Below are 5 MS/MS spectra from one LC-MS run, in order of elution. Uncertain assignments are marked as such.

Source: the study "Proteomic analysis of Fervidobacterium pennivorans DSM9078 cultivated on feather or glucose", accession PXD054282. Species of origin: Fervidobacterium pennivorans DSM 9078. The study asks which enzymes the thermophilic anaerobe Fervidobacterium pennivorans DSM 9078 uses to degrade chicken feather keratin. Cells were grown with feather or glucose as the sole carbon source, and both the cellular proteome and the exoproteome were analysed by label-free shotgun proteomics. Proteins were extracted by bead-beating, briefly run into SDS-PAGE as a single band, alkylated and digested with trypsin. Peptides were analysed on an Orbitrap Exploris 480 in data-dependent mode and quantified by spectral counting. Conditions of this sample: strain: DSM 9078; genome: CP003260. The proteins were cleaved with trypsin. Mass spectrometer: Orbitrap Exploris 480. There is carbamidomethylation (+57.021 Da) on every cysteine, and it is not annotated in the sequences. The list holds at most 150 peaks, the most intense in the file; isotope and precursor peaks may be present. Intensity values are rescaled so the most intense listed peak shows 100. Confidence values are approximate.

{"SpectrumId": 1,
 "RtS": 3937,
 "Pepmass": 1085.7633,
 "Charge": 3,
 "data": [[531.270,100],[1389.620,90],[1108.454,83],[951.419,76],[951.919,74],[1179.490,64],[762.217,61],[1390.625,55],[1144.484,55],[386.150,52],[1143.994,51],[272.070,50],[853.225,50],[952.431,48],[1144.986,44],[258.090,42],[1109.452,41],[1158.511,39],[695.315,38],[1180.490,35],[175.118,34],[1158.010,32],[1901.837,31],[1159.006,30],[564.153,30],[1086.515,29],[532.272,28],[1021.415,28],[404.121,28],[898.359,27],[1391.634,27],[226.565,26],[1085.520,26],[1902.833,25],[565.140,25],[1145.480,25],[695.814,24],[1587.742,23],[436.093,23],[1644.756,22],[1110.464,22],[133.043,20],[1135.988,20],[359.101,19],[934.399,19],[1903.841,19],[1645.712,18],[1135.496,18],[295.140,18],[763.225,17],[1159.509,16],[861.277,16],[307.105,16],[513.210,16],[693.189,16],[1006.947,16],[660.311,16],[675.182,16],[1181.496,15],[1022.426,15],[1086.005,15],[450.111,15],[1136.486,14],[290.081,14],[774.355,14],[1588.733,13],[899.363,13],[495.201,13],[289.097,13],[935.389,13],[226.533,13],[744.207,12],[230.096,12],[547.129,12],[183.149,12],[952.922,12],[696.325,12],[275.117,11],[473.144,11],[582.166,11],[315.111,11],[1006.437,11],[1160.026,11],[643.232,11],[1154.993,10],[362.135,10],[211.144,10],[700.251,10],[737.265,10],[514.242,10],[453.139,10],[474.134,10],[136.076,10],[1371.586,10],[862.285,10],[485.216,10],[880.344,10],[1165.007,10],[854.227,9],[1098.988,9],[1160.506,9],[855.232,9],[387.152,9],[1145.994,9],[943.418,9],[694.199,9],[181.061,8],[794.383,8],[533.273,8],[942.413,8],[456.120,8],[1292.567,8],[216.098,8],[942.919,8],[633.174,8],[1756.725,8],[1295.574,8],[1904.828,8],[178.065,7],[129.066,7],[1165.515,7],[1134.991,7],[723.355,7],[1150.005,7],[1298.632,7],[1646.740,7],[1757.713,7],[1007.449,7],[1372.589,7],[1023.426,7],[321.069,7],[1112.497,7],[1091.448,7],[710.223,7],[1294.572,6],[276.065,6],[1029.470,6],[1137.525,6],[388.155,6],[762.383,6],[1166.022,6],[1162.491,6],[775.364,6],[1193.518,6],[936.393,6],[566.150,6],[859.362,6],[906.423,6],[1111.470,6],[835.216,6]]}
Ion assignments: no ion series assigned
Matches: unidentified

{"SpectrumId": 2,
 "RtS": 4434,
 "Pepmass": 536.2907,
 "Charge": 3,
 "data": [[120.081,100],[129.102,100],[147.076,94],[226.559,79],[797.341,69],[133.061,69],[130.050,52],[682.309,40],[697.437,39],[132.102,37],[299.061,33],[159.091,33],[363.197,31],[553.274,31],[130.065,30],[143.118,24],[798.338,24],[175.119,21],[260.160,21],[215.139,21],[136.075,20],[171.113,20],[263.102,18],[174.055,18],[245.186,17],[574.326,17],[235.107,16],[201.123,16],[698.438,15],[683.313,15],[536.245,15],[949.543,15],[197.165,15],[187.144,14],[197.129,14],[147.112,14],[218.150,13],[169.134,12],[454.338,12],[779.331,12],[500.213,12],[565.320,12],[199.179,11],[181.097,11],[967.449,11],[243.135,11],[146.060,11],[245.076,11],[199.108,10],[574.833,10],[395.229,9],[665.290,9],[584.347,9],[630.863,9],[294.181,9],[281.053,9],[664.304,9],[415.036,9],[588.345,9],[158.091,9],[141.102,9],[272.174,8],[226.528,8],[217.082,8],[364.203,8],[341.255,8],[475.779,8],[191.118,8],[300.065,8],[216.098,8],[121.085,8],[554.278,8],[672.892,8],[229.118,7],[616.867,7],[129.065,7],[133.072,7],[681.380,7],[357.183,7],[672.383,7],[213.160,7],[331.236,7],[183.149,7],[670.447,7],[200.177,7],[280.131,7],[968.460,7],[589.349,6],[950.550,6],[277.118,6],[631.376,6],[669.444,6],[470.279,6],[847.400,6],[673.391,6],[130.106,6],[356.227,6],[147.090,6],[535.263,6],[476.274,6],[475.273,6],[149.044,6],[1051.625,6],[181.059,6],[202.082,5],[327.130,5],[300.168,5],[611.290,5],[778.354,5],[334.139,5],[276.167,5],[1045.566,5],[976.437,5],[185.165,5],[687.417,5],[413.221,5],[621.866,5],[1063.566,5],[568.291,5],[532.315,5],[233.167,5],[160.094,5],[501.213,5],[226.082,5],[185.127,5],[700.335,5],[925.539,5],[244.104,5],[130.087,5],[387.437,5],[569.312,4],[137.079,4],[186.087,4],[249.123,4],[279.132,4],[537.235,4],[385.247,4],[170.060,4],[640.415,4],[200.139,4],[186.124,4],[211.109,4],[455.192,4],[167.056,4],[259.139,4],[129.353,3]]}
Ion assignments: no ion series assigned
Matches: none found

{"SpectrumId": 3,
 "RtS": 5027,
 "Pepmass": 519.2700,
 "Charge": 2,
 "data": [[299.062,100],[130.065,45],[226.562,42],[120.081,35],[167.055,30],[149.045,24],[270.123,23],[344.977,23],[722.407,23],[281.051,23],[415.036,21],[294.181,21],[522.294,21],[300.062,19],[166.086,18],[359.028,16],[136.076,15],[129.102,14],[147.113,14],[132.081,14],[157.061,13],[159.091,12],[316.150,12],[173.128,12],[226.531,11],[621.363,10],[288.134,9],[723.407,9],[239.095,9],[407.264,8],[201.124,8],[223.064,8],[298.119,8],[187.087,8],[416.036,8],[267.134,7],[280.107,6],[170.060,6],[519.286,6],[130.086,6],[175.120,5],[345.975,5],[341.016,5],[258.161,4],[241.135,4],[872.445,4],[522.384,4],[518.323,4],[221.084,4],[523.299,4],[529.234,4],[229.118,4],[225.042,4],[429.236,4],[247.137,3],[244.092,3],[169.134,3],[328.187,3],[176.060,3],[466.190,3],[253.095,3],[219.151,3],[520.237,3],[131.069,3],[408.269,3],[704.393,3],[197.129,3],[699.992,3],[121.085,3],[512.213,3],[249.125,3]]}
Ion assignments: no ion series assigned
Matches: not identified

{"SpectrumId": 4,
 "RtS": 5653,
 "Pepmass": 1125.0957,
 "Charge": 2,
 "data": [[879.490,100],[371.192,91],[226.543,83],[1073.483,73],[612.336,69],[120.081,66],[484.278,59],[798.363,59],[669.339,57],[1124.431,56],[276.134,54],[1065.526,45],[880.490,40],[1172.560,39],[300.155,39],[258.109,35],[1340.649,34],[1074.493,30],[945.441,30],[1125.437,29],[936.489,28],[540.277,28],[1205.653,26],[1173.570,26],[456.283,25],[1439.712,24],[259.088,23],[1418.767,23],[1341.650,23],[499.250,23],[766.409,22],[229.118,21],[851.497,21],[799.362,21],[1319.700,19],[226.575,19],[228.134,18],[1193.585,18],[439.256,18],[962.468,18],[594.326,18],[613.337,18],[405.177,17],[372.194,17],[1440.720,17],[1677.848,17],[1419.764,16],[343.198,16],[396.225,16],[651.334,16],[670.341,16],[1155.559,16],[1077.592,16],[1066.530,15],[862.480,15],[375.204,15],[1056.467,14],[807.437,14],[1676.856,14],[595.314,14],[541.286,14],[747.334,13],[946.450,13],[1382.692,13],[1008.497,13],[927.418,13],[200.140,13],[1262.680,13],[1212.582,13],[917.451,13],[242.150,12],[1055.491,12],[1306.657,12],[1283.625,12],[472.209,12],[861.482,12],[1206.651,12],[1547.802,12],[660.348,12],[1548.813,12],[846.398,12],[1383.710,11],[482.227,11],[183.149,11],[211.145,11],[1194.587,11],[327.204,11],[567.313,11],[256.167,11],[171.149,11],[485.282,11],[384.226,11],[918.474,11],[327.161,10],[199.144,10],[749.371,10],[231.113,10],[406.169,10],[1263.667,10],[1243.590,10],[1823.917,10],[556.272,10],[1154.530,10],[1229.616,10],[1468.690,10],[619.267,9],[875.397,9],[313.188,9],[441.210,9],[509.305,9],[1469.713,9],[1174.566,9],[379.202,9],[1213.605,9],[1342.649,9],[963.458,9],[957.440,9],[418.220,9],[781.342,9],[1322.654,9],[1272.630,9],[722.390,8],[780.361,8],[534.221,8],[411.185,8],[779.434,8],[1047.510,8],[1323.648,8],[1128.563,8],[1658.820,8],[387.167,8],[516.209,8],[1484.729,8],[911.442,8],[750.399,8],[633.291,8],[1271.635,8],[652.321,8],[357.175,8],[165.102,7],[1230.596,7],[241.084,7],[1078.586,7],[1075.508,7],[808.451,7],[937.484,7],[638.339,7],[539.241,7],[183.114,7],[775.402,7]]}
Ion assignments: no ion series assigned
Matches: none found

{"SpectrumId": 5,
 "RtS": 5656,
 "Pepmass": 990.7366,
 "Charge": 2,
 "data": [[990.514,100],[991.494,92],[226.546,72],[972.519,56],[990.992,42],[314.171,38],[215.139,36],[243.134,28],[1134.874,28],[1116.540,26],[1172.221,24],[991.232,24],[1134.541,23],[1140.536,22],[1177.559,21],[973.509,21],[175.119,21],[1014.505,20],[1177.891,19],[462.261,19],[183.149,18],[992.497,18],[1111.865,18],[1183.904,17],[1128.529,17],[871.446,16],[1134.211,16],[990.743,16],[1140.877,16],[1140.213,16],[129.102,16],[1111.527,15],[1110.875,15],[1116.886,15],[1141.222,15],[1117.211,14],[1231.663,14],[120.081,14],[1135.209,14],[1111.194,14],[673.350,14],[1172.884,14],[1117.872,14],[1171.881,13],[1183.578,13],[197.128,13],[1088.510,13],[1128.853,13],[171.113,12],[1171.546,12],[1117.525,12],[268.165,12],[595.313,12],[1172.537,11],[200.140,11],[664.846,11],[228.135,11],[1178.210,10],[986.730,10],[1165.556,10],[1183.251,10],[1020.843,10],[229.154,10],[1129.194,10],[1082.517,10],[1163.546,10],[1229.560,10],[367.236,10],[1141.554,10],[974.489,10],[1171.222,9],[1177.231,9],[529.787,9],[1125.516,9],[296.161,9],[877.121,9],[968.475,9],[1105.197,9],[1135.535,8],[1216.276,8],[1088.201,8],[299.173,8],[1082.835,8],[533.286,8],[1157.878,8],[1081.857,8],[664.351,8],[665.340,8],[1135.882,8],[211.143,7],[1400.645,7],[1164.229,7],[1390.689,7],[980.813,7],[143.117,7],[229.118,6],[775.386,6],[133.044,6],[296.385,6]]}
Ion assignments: no ion series assigned
Matches: none found